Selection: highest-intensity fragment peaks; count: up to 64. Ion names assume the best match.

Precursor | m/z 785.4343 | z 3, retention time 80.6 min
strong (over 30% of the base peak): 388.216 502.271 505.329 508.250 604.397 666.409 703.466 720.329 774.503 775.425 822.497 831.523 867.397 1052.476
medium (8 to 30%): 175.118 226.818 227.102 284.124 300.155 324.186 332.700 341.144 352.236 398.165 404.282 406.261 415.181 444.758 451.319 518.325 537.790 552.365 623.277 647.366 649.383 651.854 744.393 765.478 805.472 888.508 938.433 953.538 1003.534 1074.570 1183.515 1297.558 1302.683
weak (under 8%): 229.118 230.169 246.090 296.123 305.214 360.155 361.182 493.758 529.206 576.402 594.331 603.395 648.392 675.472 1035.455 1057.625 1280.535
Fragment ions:
internal IDA: 300.155
whole tag: 305.214
b1: 404.282
internal DALD: 415.181
y1: 451.319
b2: 518.325
y2: 552.365
b3: 647.366
y3-H2O: 648.392
y3-NH3: 649.383
y3: 666.409
y4: 765.478
b4: 775.425
y5-NH3: 805.472
y5: 822.497
b5: 888.508
y6: 953.538
b6: 1003.534
b7: 1074.570
b9: 1302.683
Putative IDs:
- (tmtpro)-VNEQIDALDVMGVNTK(tmtpro) (prob. 99%)
Formula: C89[13C]14H174N22[15N]4O33S; Calculated monoisotopic mass: 2353.2808 Da; Backbone bonds with an ion: 14 of 15; Source protein: ABC-type organic solvent resistance transport system permease protein (Bd3123, Q6MIN1); Neutral mass: 2353.281 Da
Another precursor seems to contribute: (tmtpro)-TVVVAGPENMNAFPDFADR, charge 3, m/z 785.40; its peaks: y1 175.118, y3 361.182, b2 505.329, y4 508.250, b3 604.397, y5 623.277, b4 703.466, y6 720.329, b5 774.503, b6 831.523, y7 867.397, y8 938.433, y9 1052.476, b8 1057.625, y10 1183.515, y11 1297.558

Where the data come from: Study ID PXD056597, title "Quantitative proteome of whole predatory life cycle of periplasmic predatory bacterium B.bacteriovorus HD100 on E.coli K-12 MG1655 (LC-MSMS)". The sample derives from Bdellovibrio bacteriovorus HD100. Sample conditions: strain: HD100 and K-12 MG1655; material: cell pellet; genotype: wild type; medium: Ca/HEPES buffer. Protein digestion was performed with trypsin. The mass spectrometer used for acquisition was Orbitrap Fusion Lumos.